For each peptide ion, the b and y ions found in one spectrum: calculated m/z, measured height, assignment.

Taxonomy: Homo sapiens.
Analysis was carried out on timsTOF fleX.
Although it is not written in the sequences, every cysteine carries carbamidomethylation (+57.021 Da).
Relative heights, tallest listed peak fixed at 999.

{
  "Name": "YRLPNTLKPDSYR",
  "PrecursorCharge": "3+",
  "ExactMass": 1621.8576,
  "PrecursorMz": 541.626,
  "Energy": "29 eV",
  "peaks": [[547.29,624,"y9++"],[730.40,428,"y12++"],[745.40,178,"b6"],[765.39,375,"y6"],[858.48,214,"b7"],[878.47,178,"y7"],[979.52,535,"y8"],[986.58,999,"b8"]]
}

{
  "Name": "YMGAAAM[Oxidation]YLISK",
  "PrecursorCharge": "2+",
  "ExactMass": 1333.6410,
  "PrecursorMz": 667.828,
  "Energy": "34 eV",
  "peaks": [[770.41,810,"y6"],[841.45,702,"y7"],[912.49,810,"y8"],[983.52,675,"y9"],[1040.54,999,"y10"]]
}

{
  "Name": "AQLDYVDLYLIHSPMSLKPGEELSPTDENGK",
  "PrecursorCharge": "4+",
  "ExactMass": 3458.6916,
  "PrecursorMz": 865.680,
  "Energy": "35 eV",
  "peaks": [[638.29,928,"y12++"],[663.29,485,"y6"],[964.97,728,"y18++"],[980.50,314,"b17++"],[1008.48,171,"y19++"],[1044.55,999,"b18++"],[1133.55,428,"y21++"]]
}

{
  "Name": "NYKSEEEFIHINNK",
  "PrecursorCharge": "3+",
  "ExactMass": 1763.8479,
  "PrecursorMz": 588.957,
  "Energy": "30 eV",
  "peaks": [[880.37,877,"b7"],[885.49,999,"y7"],[1014.54,204,"y8"],[1027.44,510,"b8"],[1143.58,204,"y9"]]
}

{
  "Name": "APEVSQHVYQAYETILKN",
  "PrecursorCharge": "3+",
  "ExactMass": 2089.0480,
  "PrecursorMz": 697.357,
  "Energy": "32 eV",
  "peaks": [[687.33,441,"b12++"],[751.85,711,"b13++"],[848.43,450,"b8"],[880.48,369,"y7"],[896.97,900,"y15++"],[951.51,396,"y8"],[961.49,999,"y16++"],[979.50,306,"b17++"],[1010.01,270,"y17++"],[1011.49,198,"b9"],[1079.57,234,"y9"],[1242.64,225,"y10"]]
}

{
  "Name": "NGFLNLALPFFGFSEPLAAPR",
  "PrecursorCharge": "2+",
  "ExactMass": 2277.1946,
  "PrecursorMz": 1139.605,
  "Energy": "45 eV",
  "peaks": [[840.46,480,"y8"],[843.47,999,"b8"],[940.53,329,"b9"],[987.53,569,"y9"],[1044.55,480,"y10"],[1087.59,379,"b10"]]
}

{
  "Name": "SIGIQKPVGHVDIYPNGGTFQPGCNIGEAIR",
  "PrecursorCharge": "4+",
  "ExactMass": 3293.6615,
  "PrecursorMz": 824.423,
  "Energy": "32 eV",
  "peaks": [[760.37,235,"y14++"],[859.96,364,"b16++"],[888.48,357,"b17++"],[916.99,400,"b18++"],[932.46,321,"y8"],[967.51,999,"b19++"],[989.48,71,"y9"],[1041.04,564,"b20++"],[1086.54,592,"y10"],[1105.07,200,"b21++"],[1116.65,78,"b11"]]
}

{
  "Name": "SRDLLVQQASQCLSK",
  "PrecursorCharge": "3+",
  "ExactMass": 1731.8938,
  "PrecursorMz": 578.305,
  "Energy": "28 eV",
  "peaks": [[684.40,253,"b6"],[921.45,939,"y8"],[940.52,567,"b8"],[1011.56,194,"b9"],[1049.50,999,"y9"]]
}

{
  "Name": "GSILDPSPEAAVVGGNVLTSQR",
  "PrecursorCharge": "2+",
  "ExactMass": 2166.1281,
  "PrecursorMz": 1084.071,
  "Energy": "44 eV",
  "peaks": [[767.39,108,"b8"],[874.47,142,"y8"],[896.44,999,"b9"],[931.50,122,"y9"],[967.47,289,"b10"],[1030.56,294,"y10"],[1038.51,142,"b11"],[1129.63,289,"y11"],[1137.58,59,"b12"]]
}

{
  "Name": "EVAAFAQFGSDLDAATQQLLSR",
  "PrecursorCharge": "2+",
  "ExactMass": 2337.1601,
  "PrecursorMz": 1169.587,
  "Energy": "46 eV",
  "peaks": [[744.44,42,"y6"],[845.48,42,"y7"],[864.43,89,"b8"],[916.52,830,"y8"],[921.45,211,"b9"],[987.56,999,"y9"],[1008.48,607,"b10"],[1102.59,308,"y10"],[1123.51,287,"b11"],[1236.59,122,"b12"],[1330.70,198,"y12"]]
}

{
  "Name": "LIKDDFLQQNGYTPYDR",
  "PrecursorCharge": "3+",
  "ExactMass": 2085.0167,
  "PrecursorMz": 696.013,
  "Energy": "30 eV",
  "peaks": [[651.31,153,"y5"],[814.37,107,"y6"],[817.41,76,"b14++"],[845.48,76,"b7"],[866.38,366,"y14++"],[871.39,305,"y7"],[930.43,404,"y15++"],[973.54,412,"b8"],[985.44,999,"y8"],[986.97,404,"y16++"],[1101.59,389,"b9"],[1113.50,343,"y9"]]
}